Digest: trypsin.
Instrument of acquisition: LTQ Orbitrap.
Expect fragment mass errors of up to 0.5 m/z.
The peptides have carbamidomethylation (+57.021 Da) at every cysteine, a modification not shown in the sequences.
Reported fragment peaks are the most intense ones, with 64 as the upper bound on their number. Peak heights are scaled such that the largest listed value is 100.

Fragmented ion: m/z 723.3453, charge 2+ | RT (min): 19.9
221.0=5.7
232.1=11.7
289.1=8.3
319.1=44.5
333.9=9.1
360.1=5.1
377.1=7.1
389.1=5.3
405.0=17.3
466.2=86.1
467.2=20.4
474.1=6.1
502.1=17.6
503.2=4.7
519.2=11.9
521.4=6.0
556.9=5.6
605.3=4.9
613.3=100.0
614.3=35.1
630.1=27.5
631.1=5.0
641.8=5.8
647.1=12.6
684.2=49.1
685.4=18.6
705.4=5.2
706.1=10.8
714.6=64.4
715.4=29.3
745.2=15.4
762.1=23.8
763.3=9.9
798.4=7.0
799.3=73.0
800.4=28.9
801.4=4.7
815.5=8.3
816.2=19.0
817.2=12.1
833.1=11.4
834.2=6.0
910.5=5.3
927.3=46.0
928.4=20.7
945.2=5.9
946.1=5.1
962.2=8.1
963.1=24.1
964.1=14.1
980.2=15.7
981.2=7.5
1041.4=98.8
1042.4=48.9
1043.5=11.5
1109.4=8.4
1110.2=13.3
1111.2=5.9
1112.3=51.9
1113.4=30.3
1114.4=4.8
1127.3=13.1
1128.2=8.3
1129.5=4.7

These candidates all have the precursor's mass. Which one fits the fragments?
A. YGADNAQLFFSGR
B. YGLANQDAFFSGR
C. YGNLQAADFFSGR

Pick B, YGLANQDAFFSGR.

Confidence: confident, 99%
Interpreted peaks: 232.1 [y2]; 319.1 [y3]; 466.2 [y4]; 684.2 [y6]; 799.3 [y7]; 927.3 [y8]; 1041.4 [y9]; 521.4 [y9++]; 1112.3 [y10]; 641.8 [y12++]; 221.0 [b2]; 333.9 [b3]; 405.0 [b4]; 519.2 [b5]; 647.1 [b6]; 762.1 [b7]; 1127.3 [b10]; 502.1 [b5-NH3]; 630.1 [b6-NH3]; 745.2 [b7-NH3]; 816.2 [b8-NH3]; 1109.4 [b10-H2O]; 377.1 [a4]; 613.3 [y5 or y11++]; 714.6 [parent-H2O++]; 467.2 [y4 isotope]; 503.2 [b5-NH3 isotope]; 631.1 [b6-NH3 isotope]; 685.4 [y6 isotope]; 763.3 [b7 isotope]; 800.4 [y7 isotope]; 817.2 [b8-NH3 isotope]; 928.4 [y8 isotope]; 1042.4 [y9 isotope]; 1113.4 [y10 isotope]; 1128.2 [b10 isotope]